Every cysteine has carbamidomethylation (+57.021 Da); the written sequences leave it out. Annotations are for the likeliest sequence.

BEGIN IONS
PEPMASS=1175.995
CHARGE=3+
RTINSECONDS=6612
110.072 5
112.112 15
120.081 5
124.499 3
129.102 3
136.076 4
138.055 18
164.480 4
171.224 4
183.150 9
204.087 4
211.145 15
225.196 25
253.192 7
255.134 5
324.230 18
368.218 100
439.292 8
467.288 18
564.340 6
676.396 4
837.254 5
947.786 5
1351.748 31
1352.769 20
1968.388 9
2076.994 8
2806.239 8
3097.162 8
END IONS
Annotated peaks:
112.11  a(1)
129.10  y(1)-H2O
136.08  imm(Y)
183.15  internal-PI-CO
211.15  internal-PI
225.20  a(2)
253.19  b(2)
324.23  internal-PIL
368.22  b(3)
439.29  a(4)
467.29  b(4)
564.34  b(5)
676.40  y(13)++
First choice: [Delta:H(2)C(2)]-LLDVPILLTEQYPEGLGPTVPELGAQGIRPVSK
ID confidence: uncertain

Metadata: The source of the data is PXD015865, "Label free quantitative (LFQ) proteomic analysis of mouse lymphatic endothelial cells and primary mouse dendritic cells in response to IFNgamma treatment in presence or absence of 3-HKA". The analysed material came from Mus musculus. Experimental condition: extract: total cell lysate, 1D gel bands. Digestion protease: trypsin. Source instrument: Q Exactive.